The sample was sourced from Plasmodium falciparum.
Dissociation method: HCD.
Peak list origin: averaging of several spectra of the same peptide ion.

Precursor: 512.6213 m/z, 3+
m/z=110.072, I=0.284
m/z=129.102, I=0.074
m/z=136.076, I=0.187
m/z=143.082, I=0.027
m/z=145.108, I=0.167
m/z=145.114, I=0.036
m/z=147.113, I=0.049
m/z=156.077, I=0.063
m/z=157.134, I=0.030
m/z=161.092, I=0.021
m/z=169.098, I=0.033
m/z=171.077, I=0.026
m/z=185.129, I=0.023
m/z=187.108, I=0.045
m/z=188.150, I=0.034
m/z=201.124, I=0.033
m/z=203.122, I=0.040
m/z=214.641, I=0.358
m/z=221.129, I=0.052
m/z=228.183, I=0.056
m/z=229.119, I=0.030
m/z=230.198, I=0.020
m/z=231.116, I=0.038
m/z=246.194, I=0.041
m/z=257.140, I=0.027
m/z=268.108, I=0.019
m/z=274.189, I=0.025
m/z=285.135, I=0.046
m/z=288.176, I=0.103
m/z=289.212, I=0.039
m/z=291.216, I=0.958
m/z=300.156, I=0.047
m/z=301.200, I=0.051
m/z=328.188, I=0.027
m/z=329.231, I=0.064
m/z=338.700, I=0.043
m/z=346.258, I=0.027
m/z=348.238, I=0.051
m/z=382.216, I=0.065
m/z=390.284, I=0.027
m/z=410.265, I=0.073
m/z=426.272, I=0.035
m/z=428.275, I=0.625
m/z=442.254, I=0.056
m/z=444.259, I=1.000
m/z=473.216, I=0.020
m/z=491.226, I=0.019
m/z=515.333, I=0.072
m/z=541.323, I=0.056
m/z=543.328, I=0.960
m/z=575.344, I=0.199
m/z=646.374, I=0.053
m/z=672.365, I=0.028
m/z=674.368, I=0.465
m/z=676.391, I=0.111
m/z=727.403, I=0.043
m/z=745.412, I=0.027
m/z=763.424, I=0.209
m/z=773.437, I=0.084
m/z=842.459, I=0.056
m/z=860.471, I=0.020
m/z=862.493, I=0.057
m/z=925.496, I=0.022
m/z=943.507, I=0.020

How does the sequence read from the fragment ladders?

Precursor m/z = 512.6213, charge = 3+, neutral mass = 1534.842 Da.

y ions: C-terminus first, starting mass water plus a proton (19.018):
y1 291.216: +272.198 = K(+144.10)
y2 428.275: +137.059 = H
y3 575.344: +147.069 = F
y4 676.391: +101.047 = T
y5 763.424: +87.033 = S
y6 862.493: +99.069 = V
Interval from the last y ion to the full peptide (MH+): 673.36 = a gap (residues unknown)

For the b series, read from the N-terminus and start from a proton (1.007):
b2 329.231: +328.224 = a gap that fits A + L/I, after taking off the terminal +144.10 (order open)
b3 444.259: +115.028 = D
b4 543.328: +99.069 = V
b5 674.368: +131.040 = M
b6 773.437: +99.069 = V
b7 860.471: +87.034 = S

Partial sequence: {328.224}DVMVSTFHK(itraq4).

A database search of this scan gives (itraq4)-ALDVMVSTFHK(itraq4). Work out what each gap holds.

(itraq4)-AL weighs 328.223, for the gap of 328.224.
Whole peptide: calculated 1534.842 Da, measured 1534.842.

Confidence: 99%
Labelled peaks: 110.072 H immonium, 145.108 intact tag, 169.098 int VS-H2O, 187.108 int VS, 188.150 a1, 201.124 int LD-CO, 203.122 int VM-CO, 214.641 y2++, 229.119 int LD, 231.116 int VM, 257.140 int FH-CO, 274.189 y1-NH3, 285.135 int FH, 288.176 y3++, 291.216 y1, 328.188 int LDV, 329.231 b2, 338.700 y4++, 382.216 y5++, 410.265 y2-H2O, 428.275 y2, 444.259 b3, 473.216 int STFH, 515.333 a4, 543.328 b4, 575.344 y3, 646.374 a5, 674.368 b5, 676.391 y4, 745.412 y5-H2O, 763.424 y5, 773.437 b6, 842.459 b7-H2O, 860.471 b7, 862.493 y6, 943.507 b8-H2O